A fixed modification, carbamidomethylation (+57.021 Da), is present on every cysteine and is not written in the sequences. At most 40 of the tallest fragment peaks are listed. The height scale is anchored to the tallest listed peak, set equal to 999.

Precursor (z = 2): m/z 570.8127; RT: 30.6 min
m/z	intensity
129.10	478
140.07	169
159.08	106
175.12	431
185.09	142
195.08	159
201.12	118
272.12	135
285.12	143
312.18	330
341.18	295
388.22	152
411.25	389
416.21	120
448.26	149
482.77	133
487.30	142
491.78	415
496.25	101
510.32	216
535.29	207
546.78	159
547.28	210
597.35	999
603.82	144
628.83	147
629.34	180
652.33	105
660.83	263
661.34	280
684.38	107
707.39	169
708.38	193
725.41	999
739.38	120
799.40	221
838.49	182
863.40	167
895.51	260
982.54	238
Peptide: ASSGLQSVVHR
ID confidence: 0.99
Calculated monoisotopic mass: 1139.6047 Da
Matched intensity: 60%
Backbone bonds with an ion: 10 of 10
Taxon: Homo sapiens
Fragment annotation: y(1) +R (175.12); y(2) +H (312.18); y(3) +V (411.25); y(4) +V (510.32); y(5) +S (597.35); y(6) +Q (725.41); y(7) +L (838.49); y(8) +G (895.51); y(8)++ (448.26); y(9) +S (982.54); y(9)++ (491.78); y(10)++ +S (535.29); b(2) +AS (159.08); b(5) +SGL (416.21); y(6)-H2O (707.39); y(6)-NH3 (708.38); y(9)-H2O++ (482.77); b(4)-H2O (285.12); a(5) (388.22)

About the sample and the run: The biological source of the sample is Homo sapiens. Fragmentation technique: HCD.